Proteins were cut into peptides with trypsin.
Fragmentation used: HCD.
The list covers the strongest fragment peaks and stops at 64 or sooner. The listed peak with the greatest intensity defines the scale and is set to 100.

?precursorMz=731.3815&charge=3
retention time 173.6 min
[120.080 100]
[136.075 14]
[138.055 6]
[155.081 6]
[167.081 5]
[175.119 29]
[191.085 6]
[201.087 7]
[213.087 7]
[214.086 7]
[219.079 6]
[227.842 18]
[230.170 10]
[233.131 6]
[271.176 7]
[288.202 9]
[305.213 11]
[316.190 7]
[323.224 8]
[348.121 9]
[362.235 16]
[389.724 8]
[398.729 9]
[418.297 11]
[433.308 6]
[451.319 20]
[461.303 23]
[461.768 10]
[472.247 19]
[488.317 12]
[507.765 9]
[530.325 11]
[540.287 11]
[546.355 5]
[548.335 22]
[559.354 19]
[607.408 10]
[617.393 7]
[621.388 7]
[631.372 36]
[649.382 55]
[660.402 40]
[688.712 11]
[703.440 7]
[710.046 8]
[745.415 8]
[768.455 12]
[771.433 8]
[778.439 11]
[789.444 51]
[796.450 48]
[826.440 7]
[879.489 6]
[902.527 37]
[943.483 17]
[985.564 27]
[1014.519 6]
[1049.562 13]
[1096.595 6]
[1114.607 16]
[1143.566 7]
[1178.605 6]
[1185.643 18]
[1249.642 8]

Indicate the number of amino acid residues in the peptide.
It has 17 residues.

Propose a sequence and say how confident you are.
(tmtpro)-GVSTFM(ox)AEM(ox)LETASILR (prob. 0.99)

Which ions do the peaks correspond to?
175.119 (y1) | 288.202 (y2) | 488.317 (y4) | 559.354 (y5) | 660.402 (y6) | 789.444 (y7) | 902.527 (y8) | 1049.562 (y9) | 1178.605 (y10) | 1249.642 (y11) | 362.235 (b1) | 461.303 (b2) | 548.335 (b3) | 649.382 (b4) | 796.450 (b5) | 943.483 (b6) | 1014.519 (b7) | 1143.566 (b8) | 271.176 (y2-17) | 771.433 (y7-18) | 985.564 (y9-64) | 1114.607 (y10-64) | 1185.643 (y11-64) | 530.325 (b3-18) | 631.372 (b4-18) | 778.439 (b5-18) | 879.489 (b6-64) | 433.308 (a2) | 621.388 (a4) | 768.455 (a5) | 710.046 (parent-64(3+)) | 191.085 (internal-M(ox)A-28) | 201.087 (internal-AE) | 219.079 (internal-M(ox)A) | 348.121 (internal-M(ox)AE) | 120.080 (Imm-F) | 305.213 (whole tag)

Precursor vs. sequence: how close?
Using the theoretical m/z of 731.3803, one obtains an error of +1.7 ppm.

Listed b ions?
b1, b2, b3, b4, b5, b6, b7 and b8.

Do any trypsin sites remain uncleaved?
No, none.

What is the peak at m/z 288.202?
Peak at m/z 288.202, assigned y2: the last 2 residues (LR), charge 1+.